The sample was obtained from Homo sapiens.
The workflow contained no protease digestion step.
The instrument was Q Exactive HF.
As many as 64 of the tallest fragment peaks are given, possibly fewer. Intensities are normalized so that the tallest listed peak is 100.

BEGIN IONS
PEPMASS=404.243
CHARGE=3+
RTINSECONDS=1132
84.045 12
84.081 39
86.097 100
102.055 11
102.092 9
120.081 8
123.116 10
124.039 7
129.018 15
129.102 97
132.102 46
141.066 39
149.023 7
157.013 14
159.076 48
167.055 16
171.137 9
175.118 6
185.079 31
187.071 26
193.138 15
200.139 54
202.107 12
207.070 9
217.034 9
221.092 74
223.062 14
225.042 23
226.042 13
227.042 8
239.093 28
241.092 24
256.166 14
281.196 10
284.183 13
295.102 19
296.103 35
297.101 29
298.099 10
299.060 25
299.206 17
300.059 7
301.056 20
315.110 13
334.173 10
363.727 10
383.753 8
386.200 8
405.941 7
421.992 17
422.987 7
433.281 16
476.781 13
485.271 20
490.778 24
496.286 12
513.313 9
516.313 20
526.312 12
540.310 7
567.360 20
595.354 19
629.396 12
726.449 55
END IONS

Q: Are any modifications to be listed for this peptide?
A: No, none to report.

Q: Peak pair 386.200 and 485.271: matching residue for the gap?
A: Subtraction gives 99.071, which matches the residue mass of valine (V) (99.068).

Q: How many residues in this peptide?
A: The peptide has 11 residues.

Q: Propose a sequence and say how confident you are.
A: GEAKVPLREVL
Certainty: 0.99

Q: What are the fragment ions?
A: 86.097 Imm-L/I, 726.449 y6, 159.076 a2, 132.102 y1, 84.081 Imm-K-NH3, 187.071 b2, 490.778 b9++, 516.313 y4, 485.271 b5, 595.354 int. PLREV, 299.206 int. AKV, 84.045 Imm-E-H2O, 496.286 int. PLRE, 629.396 y5, 102.055 Imm-E, 363.727 y6++, 386.200 b4, 540.310 b10++

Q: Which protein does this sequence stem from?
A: Dysferlin (DYSF, O75923), residues 82 to 92.

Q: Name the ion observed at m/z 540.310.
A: The signal at m/z 540.310 is annotated b10++: the first 10 residues (GEAKVPLREV), charge 2+.

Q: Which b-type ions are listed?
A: b2, b4, b5, b9 and b10.